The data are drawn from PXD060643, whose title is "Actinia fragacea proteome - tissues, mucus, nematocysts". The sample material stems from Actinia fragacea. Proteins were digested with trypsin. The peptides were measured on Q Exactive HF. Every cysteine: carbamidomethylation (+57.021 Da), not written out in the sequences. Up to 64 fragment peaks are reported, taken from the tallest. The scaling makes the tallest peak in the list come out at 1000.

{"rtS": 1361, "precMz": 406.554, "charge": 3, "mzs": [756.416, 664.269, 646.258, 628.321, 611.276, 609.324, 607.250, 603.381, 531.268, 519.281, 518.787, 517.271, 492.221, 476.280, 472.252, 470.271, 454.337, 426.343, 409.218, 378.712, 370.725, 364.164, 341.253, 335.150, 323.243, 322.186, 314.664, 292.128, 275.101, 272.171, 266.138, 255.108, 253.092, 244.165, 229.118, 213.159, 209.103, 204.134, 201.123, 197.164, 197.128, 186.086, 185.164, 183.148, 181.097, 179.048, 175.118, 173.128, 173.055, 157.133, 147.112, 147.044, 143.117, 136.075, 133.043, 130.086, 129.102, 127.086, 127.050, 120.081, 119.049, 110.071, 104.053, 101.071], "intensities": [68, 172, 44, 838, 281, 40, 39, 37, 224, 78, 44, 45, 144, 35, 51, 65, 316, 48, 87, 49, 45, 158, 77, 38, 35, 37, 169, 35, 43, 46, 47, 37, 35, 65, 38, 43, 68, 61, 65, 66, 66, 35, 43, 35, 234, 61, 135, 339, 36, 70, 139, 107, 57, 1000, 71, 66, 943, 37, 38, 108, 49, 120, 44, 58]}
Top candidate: YQGIKPPVCR - firm
Mods: only the fixed ones
Elemental formula: C54H88N16O14S
Calculated mass: 1216.6387 Da
Bond coverage: 6 of 9
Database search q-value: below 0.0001
Source protein: Angiotensin-converting enzyme (LOC116302489, A0A6P8IMP8)
Residues: 500-509
Observed mass: 1216.640 Da
Order not fixed by the main ion series: Y1-Q2, G3-I4, P7-V8
Fragment assignments:
y1	175.118
y2	335.150
y4	531.268
y4(2+)	266.138
y5	628.321
y5(2+)	314.664
y6	756.416
y6(2+)	378.712
b2	292.128
y9-NH3(2+)	519.281
b2-NH3	275.101
parent(2+)	609.324
imm(Q)	101.071
imm(C(cam))	133.043
imm(Y)	136.075
Likely co-fragmented peptide: KLVIVGDGACGK, charge 3, m/z 406.23; its peaks: y1 147.112, y2 204.134, b3 341.253, y3 364.164, b4 454.337, y5 492.221, y6 607.250, y7 664.269